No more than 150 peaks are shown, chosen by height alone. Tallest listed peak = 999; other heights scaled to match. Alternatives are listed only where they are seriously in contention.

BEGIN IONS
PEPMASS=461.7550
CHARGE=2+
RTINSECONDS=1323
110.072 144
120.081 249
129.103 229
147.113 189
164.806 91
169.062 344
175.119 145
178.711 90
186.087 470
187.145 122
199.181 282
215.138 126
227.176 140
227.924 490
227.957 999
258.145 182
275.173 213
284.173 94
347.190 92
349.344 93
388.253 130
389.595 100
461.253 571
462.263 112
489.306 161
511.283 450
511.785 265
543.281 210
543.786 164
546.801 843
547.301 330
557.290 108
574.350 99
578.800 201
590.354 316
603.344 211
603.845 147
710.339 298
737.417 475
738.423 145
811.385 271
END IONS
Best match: GQFTTIQK
Conf.: 99%
Chemical formula: C41H67N11O13
Monoisotopic mass: 921.4920 Da
Precursor mass error: +3.8 ppm
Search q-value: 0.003
Order not fixed by the main ion series: G1-Q2
Peak annotations: F immonium 120.081; y1-H2O 129.103; y1 147.113; b2-NH3 169.062; b2 186.087; y2-NH3 258.145; y2 275.173; y3 388.253; y4 489.306; y5 590.354; y6 737.417; y6 isotope 738.423

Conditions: Organisms in this study: Mus musculus and Heterocephalus glaber. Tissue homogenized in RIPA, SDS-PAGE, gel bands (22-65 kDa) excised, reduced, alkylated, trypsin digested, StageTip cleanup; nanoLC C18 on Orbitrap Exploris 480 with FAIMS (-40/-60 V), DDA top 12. Experimental condition: extract: in-gel tryptic digest. The proteins had been digested by trypsin. MS/MS on Orbitrap Exploris 480, fragmentation by HCD.